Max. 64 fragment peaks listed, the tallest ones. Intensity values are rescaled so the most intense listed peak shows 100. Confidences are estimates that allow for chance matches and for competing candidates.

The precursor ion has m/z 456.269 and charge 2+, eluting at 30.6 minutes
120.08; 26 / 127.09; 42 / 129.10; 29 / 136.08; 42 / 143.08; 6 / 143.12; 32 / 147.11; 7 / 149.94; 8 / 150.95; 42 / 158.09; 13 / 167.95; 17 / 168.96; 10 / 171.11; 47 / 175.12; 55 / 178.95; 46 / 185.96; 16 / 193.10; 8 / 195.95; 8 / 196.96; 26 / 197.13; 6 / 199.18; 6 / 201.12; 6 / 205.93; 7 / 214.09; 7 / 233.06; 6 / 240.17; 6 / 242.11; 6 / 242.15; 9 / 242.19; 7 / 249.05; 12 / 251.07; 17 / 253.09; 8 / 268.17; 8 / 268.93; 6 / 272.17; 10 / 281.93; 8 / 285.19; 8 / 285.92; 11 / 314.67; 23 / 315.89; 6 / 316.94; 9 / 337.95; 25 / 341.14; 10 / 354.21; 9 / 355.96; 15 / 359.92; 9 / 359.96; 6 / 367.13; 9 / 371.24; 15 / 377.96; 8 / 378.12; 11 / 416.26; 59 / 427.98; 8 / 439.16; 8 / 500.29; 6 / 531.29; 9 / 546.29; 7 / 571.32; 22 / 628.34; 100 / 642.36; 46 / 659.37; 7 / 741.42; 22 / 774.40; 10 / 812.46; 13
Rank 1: VAVAAEPVR
Estimated probability: 99%
Competing matches: -
Modifications: none
Bond coverage: 7 of 8
Organism: Salpingoeca rosetta
Order taken from the database: P7-V8
Ions assigned:
mz,ion
175.12,y1
371.24,y3
500.29,y4
571.32,y5
642.36,y6
741.42,y7
812.46,y8
171.11,b2
158.09,y1-NH3
354.21,y3-NH3
143.12,a2
242.19,a3
242.15,AVA internal

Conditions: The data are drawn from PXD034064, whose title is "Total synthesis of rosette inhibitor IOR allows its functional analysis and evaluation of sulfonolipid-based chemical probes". Digested with trypsin.